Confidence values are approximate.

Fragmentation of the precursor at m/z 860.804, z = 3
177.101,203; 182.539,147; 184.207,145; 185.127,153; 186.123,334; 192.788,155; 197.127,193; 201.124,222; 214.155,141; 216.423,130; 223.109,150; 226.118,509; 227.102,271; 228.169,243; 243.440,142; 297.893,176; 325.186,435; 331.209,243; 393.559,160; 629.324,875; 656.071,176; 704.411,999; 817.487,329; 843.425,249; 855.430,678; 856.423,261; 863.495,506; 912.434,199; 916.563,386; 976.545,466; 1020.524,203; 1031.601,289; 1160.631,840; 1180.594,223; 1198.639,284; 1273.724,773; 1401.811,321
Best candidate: [+57.0215]-KGSALDPEPQVKLEDVLPLAFTR [doubtful, 30%] / K[+57.0215]GSALDPEPQVKLEDVLPLAFTR [doubtful, 10%]
The doubt is over which residue is modified.
Annotated peaks for the first candidate: y(6) (704.411), b(6) (629.324), y(10) (1160.631), y(11) (1273.724), b(8) (855.430), b(2)-NH3 (226.118), y(15)++ (863.495), y(17)++ (976.545), int(PQV) (325.186), y(8) (916.563), b(1) (186.123), y(7) (817.487), y(12) (1401.811), y(9) (1031.601), int(PE) (227.102), int(VK) (228.169), int(AL) (185.127)

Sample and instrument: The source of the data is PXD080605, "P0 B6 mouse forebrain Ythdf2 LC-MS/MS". Sample from Mus musculus. The protease used was trypsin. Setup: Q Exactive Plus, HCD.